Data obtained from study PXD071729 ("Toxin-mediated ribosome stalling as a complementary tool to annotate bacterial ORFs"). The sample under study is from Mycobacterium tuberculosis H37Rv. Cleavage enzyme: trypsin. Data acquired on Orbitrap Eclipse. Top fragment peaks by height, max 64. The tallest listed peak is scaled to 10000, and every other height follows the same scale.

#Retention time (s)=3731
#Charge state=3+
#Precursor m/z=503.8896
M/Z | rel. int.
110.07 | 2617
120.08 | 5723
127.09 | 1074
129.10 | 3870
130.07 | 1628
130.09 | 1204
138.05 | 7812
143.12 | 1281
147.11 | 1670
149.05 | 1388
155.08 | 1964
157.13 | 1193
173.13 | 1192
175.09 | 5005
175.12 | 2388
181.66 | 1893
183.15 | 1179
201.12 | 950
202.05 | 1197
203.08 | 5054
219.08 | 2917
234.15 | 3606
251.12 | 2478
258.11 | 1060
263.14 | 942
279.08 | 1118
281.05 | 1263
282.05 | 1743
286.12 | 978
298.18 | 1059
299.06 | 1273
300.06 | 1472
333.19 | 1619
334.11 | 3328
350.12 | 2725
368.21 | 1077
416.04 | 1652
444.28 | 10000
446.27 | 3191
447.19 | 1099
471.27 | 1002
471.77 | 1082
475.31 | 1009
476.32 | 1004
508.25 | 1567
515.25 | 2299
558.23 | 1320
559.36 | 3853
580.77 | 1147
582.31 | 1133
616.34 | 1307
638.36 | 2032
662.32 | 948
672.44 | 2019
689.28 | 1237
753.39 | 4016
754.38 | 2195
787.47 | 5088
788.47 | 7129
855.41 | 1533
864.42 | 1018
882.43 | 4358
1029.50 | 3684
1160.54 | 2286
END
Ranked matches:
#1 M[+15.9949]AMMFEDGHPLSK (60%)
#2 MAM[+15.9949]MFEDGHPLSK (35%)
These differ only in where the modification sits.
Source protein: Cell division protein SepF (sepF, P9WGJ5)
Location: 117-129
Species: Mycobacterium tuberculosis
Annotated peaks for the leading candidate: 444.28 -> y4, 120.08 -> imm F, 882.43 -> y8, 753.39 -> y7, 129.10 -> y1-H2O, 1029.50 -> y9, 234.15 -> y2, 219.08 -> b2, 350.12 -> b3, 110.07 -> imm H, 515.25 -> y9++, 1160.54 -> y10, 638.36 -> y6, 155.08 -> b2-CH4SO, 147.11 -> y1, 130.09 -> y1-NH3, 580.77 -> y10++, 298.18 -> internal PLS, 864.42 -> y8-H2O, 286.12 -> b3-CH4SO
Likely also present: AM[+15.9949]DLILTGR, charge 2, m/z 503.27; its peaks: 175.12 -> y1, 333.19 -> y3, 334.11 -> b3, 446.27 -> y4, 447.19 -> b4, 559.36 -> y5, 672.44 -> y6, 787.47 -> y7